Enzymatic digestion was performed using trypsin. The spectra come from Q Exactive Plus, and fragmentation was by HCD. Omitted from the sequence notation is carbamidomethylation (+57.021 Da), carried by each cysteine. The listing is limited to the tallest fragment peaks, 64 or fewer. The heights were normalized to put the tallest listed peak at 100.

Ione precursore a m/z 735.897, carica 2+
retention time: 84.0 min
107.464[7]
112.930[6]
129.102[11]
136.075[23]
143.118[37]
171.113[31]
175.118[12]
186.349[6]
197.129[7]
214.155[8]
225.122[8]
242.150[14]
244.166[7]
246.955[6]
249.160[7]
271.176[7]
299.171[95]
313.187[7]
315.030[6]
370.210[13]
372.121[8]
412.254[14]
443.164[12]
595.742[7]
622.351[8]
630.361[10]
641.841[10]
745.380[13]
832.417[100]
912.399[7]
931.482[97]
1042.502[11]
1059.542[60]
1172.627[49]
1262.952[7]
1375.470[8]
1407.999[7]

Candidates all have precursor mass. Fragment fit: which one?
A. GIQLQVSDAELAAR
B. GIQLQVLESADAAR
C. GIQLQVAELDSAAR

(A)
How many b and y ions does each candidate match? 10 for A, 8 for B and 8 for C.

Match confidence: very high, 99%
Peak labels:
y1	175.118
y6	630.361
y7	745.380
y8	832.417
y9	931.482
y10	1059.542
y11	1172.627
b2	171.113
b3	299.171
b4	412.254
y12-H2O^2	641.841
b6-NH3	622.351
a2	143.118
a3	271.176
int(IQ-CO)	214.155
int(IQ)	242.150
int(QLQ)	370.210